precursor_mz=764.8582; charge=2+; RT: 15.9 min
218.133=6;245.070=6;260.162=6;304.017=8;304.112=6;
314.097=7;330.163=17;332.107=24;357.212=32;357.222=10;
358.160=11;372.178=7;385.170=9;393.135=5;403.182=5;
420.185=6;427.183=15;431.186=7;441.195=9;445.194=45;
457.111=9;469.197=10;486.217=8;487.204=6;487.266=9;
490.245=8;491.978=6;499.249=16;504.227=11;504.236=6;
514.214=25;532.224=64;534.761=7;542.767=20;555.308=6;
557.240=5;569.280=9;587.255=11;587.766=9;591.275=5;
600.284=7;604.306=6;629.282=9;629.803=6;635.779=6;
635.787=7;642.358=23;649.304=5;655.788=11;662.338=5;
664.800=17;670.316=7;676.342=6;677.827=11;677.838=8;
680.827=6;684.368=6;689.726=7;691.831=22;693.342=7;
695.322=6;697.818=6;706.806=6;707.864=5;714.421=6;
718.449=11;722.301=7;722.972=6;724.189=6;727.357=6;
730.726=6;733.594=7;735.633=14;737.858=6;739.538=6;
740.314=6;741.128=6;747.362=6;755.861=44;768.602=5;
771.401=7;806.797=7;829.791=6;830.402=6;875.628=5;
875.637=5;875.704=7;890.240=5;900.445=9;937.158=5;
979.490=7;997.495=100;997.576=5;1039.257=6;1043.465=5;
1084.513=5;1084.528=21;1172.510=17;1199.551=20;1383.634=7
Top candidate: SLEDSPEEREPLQ
Estimated probability: 99%
Modifications: none | Elemental formula: C63H101N17O27 | Calculated mass: 1527.7053 Da | Bond coverage: 11 of 12 | From protein: Succinate dehydrogenase assembly factor 4, mitochondrial (Sdhaf4, Q8BTE0) | Protein's organism: Mus musculus
Assignments: 260.162 y2; 357.212 y3; 642.358 y5; 771.401 y6; 900.445 y7; 997.495 y8; 499.249 y8²⁺; 1084.528 y9; 542.767 y9²⁺; 1199.551 y10; 600.284 y10²⁺; 664.800 y11²⁺; 330.163 b3; 445.194 b4; 532.224 b5; 629.282 b6; 1043.465 b9; 1172.510 b10; 691.831 b12²⁺; 979.490 y8-H2O; 490.245 y8-H2O²⁺; 591.275 y10-H2O²⁺; 655.788 y11-H2O²⁺; 427.183 b4-H2O; 514.214 b5-H2O; 740.314 b7-H2O; 504.227 a5; 755.861 precursor-H2O²⁺; 314.097 internal EDS-H2O; 332.107 internal EDS; 358.160 internal LED

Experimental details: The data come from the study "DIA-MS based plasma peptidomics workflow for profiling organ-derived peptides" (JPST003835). Sample: Mus musculus. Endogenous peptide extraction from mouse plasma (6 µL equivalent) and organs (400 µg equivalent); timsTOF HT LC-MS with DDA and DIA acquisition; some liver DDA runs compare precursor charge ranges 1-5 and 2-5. The sample: material: kidney; extract: endogenous peptide extract. Digestion: none; peptides measured without protease treatment. Spectrometer: timsTOF HT.